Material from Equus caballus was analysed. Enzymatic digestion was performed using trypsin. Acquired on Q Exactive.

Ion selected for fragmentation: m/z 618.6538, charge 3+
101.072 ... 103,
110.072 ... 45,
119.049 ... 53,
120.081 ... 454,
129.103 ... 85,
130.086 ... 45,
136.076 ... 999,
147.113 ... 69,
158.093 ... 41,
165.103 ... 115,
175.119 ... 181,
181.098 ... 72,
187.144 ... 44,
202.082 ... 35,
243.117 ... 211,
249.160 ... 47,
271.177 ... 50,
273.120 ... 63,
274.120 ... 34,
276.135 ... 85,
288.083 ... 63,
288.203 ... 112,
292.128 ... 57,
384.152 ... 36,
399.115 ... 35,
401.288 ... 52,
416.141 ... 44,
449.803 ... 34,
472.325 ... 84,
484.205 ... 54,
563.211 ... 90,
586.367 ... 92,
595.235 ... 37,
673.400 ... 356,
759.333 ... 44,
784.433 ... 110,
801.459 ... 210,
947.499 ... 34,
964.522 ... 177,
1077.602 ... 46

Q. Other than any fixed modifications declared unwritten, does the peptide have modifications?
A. No.

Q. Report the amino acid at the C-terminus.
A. Arginine (R)

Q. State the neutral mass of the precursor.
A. By the relation M = (m/z − 1.00728) × 3, M is 1852.940 Da.

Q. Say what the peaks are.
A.
175.12  y1 +R
288.20  y2 +L
401.29  y3 +I
472.33  y4 +A
586.37  y5 +N
673.40  y6 +S
801.46  y7 +Q
964.52  y8 +Y
1077.60  y9 +L
276.14  b2 +FQ
563.21  b5 +DGD
158.09  y1-NH3
271.18  y2-NH3
784.43  y7-NH3
947.50  y8-NH3
759.33  b7-H2O
202.08  internal-SN
273.12  internal-SNA
288.08  internal-DGD
292.13  internal-YQ
416.14  internal-QDGD
101.07  immonium Q
120.08  immonium F
136.08  immonium Y

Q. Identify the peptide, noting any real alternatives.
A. FQDGDLTLYQSNAILR, probability 0.99

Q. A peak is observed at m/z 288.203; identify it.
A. The ion observed at m/z 288.203 is y2. It represents the last 2 residues (LR), charge 1+.